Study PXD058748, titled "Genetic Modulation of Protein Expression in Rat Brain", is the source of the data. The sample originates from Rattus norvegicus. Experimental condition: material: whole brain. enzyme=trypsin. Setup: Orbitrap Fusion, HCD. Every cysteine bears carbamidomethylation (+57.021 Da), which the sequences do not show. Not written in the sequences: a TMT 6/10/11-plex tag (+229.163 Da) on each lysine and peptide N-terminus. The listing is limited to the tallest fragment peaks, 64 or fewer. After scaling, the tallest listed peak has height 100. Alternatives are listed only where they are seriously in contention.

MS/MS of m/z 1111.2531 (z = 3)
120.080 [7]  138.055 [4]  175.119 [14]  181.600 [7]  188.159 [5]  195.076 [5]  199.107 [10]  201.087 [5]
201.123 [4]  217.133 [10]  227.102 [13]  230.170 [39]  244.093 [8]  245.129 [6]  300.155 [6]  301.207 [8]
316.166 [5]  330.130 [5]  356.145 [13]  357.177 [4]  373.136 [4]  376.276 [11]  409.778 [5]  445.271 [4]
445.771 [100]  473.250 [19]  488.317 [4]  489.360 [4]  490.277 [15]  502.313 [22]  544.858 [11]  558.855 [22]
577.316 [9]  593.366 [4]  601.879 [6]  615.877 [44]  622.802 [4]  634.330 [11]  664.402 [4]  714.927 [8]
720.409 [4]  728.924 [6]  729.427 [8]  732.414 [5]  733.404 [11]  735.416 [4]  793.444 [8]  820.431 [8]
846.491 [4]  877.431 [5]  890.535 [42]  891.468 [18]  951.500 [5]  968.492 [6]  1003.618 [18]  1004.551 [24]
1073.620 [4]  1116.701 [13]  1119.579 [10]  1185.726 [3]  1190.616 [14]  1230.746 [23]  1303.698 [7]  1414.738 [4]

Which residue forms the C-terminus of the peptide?
R = arginine.

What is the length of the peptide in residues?
Peptide length = 27 residues.

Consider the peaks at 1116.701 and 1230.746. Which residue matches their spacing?
The spacing comes out at 114.045. That corresponds to asparagine (N), residue mass 114.043.

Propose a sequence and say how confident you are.
SKTDLLNPEEAEDQLADIASVGSPFAR
Conf.: 0.99
Other candidates: none in contention

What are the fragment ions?
mz,ion
445.771,b4++
615.877,b7++
890.535,b4+
230.170,intact tag
1004.551,y10+
1230.746,b7+
502.313,b5++
558.855,b6++
473.250,y4-NH3+
1003.618,b5+
891.468,y9+
490.277,y4+
175.119,y1+
1190.616,y12+
1116.701,b6+
227.102,internal PE
356.145,internal PEE
634.330,y6+
733.404,y7+
199.107,internal PE-CO
217.133,internal PF-CO
1119.579,y11+
820.431,y8+
793.444,b10++
244.093,internal DQ
729.427,b9++ M+1
120.080,F immonium
1303.698,y13+
728.924,b9++
245.129,internal PF
300.155,internal LAD
201.087,internal EA
316.166,internal PFA
330.130,internal EEA
373.136,internal EDQ
664.402,b8++
720.409,b9-NH3++
357.177,internal DQL
1414.738,y14-NH3+

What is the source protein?
Voltage-dependent P/Q-type calcium channel subunit alpha-1A (Cacna1a, P54282), residues 431 to 457.

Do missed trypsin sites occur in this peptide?
Number missed: 1, directly after K2.

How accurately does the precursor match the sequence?
Theoretical m/z = 1111.2522, thus error = +0.8 ppm.